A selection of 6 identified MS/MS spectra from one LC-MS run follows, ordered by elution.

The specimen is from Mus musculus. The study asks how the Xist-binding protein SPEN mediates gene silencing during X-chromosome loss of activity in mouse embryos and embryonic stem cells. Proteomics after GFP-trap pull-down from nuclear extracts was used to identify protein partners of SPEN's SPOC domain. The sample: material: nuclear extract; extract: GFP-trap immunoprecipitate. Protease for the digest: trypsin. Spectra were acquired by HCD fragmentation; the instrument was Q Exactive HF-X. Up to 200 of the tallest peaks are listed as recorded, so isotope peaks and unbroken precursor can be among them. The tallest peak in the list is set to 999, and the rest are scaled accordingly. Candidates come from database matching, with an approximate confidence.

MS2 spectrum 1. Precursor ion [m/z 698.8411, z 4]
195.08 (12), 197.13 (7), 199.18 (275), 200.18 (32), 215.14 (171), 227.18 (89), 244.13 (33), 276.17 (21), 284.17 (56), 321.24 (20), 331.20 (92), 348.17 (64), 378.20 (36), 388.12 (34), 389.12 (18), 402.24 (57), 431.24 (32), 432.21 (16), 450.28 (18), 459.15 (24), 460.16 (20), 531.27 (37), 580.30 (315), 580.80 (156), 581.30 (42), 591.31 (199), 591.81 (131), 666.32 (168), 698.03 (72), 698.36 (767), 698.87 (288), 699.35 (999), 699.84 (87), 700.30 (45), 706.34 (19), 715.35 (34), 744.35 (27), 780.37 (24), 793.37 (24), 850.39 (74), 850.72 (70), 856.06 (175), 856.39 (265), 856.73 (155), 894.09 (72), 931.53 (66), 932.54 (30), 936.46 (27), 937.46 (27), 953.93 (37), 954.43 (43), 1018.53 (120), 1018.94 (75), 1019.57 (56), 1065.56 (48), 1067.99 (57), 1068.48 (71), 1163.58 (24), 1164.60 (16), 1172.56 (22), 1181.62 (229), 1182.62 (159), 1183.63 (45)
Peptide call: LLTSDKVENFSEEHEKNSHHFHK [90%]
Identified fragments:
- 199.18: a2
- 200.18: a2 isotope
- 227.18: b2
- 284.17: y2
- 431.24: y3
- 432.21: int. TSDK
- 706.34: y11-H2O++
- 715.35: y11++
- 793.37: y19+++
- 856.06: y21+++
- 856.39: y21+++ isotope
- 856.73: y21+++ 2nd isotope
- 953.93: y15++
- 1067.99: y17++
- 1068.48: y17++ isotope
- 1163.58: y9
- 1172.56: b20-H2O++
Probably mixed in: TIYSSSNLKAPSK, 2+, precursor 698.38. Ions: b2 215.14, y3 331.20, b3 378.20, y4 402.24, b10 1065.56, y11 1181.62

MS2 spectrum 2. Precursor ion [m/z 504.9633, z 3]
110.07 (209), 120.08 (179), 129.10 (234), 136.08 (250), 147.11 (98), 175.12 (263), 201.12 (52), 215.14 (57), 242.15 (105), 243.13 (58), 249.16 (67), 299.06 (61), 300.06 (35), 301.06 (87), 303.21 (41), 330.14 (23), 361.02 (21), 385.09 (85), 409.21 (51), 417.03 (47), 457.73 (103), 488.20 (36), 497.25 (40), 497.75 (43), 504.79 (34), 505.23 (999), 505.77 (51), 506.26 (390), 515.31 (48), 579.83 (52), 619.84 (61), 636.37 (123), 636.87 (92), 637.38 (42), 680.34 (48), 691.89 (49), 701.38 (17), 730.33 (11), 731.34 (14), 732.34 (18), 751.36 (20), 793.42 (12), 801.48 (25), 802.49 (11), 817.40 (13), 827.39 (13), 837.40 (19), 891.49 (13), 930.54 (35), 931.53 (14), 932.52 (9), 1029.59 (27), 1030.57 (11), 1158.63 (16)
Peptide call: LQLEVEEQLKRK [99%]
Identified fragments:
- 129.10: y1-H2O
- 147.11: y1
- 242.15: b2
- 303.21: y2
- 515.31: y8++
- 579.83: y9++
- 636.37: y10++
- 636.87: y10++ isotope
- 637.38: y10++ 2nd isotope
- 691.89: y11-NH3++
- 930.54: y7
- 1029.59: y8
- 1158.63: y9

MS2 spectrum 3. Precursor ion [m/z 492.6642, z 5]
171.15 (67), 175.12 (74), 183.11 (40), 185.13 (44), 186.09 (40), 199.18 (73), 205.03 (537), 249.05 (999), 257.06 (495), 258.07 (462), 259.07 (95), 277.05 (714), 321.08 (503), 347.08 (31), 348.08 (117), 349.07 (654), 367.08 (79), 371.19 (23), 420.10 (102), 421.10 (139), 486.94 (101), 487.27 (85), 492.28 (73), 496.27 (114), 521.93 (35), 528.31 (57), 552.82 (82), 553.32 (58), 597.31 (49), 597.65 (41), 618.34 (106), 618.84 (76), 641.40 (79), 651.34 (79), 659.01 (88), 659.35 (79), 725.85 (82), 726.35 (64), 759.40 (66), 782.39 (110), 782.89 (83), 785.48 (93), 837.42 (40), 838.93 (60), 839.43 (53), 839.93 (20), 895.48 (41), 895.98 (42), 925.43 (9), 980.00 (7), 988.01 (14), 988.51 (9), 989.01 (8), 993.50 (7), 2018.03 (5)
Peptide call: LNSGLGQLILKEEMEKESRER [90%]
Identified fragments:
- 175.12: y1
- 521.93: y12+++
- 597.31: y14+++
- 597.65: y14+++ isotope
- 659.01: y16+++
- 659.35: y16+++ isotope
- 725.85: y11++
- 726.35: y11++ isotope
- 782.39: y12++
- 782.89: y12++ isotope
- 838.93: y13++
- 839.43: y13++ isotope
- 839.93: y13++ 2nd isotope
- 895.48: y14++
- 895.98: y14++ isotope
- 988.01: y16++
- 988.51: y16++ isotope
- 989.01: y16++ 2nd isotope

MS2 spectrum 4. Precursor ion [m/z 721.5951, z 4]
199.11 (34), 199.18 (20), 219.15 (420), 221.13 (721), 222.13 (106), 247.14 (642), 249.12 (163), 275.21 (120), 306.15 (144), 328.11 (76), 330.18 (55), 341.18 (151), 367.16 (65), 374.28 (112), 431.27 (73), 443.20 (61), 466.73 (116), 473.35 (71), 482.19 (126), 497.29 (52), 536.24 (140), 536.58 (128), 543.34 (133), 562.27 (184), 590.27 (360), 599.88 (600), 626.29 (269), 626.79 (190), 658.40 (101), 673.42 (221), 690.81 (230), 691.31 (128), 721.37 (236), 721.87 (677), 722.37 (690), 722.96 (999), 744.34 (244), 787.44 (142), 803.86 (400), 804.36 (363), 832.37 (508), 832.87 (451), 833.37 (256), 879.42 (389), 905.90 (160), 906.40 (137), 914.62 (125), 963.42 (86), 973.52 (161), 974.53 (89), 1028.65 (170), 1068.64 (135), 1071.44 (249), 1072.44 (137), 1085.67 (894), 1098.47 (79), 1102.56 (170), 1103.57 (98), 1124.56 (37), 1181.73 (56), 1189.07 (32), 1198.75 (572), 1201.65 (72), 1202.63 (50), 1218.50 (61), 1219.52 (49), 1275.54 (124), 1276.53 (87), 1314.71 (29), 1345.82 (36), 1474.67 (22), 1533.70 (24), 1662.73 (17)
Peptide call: TFGMAEEYHRESMLVEWEQVKQR [90%]
Identified fragments:
- 221.13: a2
- 222.13: a2 isotope
- 249.12: b2
- 306.15: b3
- 431.27: y3
- 658.40: y5
- 787.44: y6
- 973.52: y7
- 974.53: y7 isotope
- 1102.56: y8
- 1103.57: y8 isotope
- 1314.71: y10
Probably mixed in: GRDNFPGPDDFGPEEGFDASDEAARGR, 4+, precursor 721.07. Ions: b4 443.20, b5 590.27, b7 744.34, b12 1275.54

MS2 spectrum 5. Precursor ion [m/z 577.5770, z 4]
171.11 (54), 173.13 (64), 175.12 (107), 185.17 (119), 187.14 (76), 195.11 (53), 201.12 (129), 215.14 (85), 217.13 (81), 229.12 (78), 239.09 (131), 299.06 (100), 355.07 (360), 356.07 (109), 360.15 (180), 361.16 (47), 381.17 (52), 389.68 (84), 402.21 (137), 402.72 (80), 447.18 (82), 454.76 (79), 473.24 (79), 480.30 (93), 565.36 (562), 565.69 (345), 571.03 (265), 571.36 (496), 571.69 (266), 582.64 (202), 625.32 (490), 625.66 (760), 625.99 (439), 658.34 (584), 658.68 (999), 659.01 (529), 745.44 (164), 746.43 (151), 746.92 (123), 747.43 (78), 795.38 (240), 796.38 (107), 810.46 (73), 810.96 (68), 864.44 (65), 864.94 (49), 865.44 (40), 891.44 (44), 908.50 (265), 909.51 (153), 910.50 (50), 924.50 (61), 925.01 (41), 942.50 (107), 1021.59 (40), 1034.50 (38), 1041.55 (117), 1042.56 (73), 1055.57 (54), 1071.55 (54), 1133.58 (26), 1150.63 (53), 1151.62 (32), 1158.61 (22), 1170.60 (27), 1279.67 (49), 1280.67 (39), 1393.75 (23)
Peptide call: KSPFDIKVIEEIYEKEIVK [90%]
Identified fragments:
- 454.76: y7++
- 745.44: y6
- 746.43: y12++
- 810.46: y13++
- 810.96: y13++ isotope
- 908.50: y7
- 909.51: y7 isotope
- 910.50: y7 2nd isotope
- 1021.59: y8
- 1150.63: y9
- 1279.67: y10
- 1280.67: y10 isotope

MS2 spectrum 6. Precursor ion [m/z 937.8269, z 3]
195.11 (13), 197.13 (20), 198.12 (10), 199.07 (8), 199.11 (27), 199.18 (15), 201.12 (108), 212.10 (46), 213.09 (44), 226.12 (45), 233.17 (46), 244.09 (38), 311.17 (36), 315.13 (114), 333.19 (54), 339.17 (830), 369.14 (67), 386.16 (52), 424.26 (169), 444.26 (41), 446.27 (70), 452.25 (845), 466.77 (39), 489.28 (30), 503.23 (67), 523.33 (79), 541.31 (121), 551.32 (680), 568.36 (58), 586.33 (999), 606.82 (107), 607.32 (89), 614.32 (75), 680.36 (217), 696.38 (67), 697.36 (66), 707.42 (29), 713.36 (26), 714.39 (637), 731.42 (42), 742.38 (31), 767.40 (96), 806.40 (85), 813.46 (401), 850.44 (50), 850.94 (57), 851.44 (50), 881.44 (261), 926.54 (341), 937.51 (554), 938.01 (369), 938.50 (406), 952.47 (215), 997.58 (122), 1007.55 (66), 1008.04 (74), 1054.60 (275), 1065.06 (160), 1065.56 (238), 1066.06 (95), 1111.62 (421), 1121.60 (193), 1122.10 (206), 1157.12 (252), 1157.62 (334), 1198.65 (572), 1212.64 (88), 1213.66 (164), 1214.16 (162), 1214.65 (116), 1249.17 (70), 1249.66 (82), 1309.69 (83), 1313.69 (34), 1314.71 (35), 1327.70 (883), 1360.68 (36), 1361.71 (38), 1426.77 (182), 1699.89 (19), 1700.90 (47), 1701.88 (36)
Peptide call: ANEALAIDTLLISDELFRHQDVATR [90%]
Identified fragments:
- 315.13: b3
- 369.14: b4-NH3
- 386.16: b4
- 446.27: y4
- 881.44: b9-H2O
- 1007.55: y17++
- 1065.06: y18++
- 1065.56: y18++ isotope
- 1066.06: y18++ 2nd isotope
- 1121.60: y19++
- 1122.10: y19++ isotope
- 1157.12: y20++
- 1157.62: y20++ isotope
- 1213.66: y21++
- 1214.16: y21++ isotope
- 1214.65: y21++ 2nd isotope
- 1249.17: y22++
- 1313.69: y23++
- 1361.71: y24-H2O++